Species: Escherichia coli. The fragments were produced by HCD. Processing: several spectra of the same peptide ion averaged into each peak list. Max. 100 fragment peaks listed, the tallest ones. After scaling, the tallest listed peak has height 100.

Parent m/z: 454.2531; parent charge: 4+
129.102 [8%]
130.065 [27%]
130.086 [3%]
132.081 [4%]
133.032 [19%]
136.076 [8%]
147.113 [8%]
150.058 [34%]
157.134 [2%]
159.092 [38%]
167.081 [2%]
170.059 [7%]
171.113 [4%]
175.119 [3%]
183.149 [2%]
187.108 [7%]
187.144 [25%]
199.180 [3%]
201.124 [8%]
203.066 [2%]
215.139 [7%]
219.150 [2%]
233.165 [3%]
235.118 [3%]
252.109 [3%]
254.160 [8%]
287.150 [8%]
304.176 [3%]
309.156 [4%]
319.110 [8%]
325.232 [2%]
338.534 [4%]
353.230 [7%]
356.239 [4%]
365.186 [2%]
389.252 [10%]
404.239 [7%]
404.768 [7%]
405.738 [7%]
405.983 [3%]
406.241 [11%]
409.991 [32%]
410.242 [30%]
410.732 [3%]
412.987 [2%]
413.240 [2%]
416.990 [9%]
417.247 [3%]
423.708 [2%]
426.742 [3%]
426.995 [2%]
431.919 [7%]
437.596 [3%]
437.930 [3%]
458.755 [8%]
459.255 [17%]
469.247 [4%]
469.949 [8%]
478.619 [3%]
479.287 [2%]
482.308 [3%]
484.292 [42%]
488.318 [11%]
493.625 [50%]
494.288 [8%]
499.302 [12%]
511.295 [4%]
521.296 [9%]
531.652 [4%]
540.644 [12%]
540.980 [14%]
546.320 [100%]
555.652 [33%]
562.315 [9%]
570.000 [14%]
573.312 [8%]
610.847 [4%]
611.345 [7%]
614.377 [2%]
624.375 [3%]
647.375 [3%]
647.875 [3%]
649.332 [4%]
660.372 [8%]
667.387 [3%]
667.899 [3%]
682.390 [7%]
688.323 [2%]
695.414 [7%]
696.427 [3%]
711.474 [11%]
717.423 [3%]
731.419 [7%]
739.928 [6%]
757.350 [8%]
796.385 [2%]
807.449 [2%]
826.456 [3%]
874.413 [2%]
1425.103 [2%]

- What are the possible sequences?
  FRLPHRPHLRPAWM
P(correct): 0.99

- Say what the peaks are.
  y1 150.058, Imm-W 159.092, b2-NH3 287.150, b2 304.176, b6(2+) 404.239, b10(3+) 437.596, b10(3+) M+1 437.930, b11(3+) 469.949, b12(3+) 493.625, b8(2+) 521.296, b13(3+) 555.652, b10-NH3(2+) 647.375, b10-NH3(2+) M+1 647.875, b11-H2O(2+) 695.414, b12-NH3(2+) 731.419, b12(2+) 739.928

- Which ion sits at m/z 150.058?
  m/z 150.058, ion y1, the last residue (M), charge 1+.

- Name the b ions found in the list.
  b2, b6, b8, b10, b11, b12 and b13.

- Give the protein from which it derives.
  Aerobic glycerol-3-phosphate dehydrogenase (glpD, P13035), residues 87 to 100.